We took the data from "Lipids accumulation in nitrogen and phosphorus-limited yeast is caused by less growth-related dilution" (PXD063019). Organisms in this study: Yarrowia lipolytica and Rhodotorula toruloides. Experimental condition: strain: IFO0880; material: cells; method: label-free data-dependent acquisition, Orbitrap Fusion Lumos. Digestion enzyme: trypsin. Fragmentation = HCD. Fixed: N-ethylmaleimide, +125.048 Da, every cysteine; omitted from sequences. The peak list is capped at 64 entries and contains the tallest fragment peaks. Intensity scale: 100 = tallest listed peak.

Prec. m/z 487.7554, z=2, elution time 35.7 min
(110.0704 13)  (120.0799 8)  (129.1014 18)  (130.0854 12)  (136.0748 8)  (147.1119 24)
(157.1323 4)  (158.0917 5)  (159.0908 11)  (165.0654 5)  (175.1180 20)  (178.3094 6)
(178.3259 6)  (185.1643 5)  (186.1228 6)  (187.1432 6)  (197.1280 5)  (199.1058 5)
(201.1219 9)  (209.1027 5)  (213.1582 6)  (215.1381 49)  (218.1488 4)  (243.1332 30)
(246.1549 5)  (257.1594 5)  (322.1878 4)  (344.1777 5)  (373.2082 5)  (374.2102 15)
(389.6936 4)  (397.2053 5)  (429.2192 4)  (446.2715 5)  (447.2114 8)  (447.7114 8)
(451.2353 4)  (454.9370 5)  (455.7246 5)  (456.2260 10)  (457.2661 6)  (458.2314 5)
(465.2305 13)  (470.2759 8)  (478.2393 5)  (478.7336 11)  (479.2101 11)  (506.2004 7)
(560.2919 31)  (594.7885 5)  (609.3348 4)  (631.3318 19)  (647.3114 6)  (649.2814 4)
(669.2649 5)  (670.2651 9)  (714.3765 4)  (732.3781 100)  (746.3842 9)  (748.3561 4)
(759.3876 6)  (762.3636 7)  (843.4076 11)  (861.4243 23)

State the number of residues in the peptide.
It has 8 residues.

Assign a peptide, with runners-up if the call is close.
LETAWQAR, very strong, 99%

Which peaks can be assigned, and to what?
175.1180 = y(1); 246.1549 = y(2); 374.2102 = y(3); 560.2919 = y(4); 631.3318 = y(5); 732.3781 = y(6); 861.4243 = y(7); 243.1332 = b(2); 344.1777 = b(3); 158.0917 = y(1)-NH3; 714.3765 = y(6)-H2O; 843.4076 = y(7)-H2O; 397.2053 = b(4)-H2O; 215.1381 = a(2); 159.0908 = immonium W

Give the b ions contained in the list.
b2 and b3.

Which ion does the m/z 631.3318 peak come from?
Peak at m/z 631.3318, assigned y(5): the last 5 residues (AWQAR), charge 1+.

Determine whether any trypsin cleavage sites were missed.
No, none.

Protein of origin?
RHTO0S06e06766g1_1 (RHTO0S_06e06766g, A0A061AVZ5, Rhodotorula toruloides), residues 295 to 302 (not unique: other genes encoding it, 2).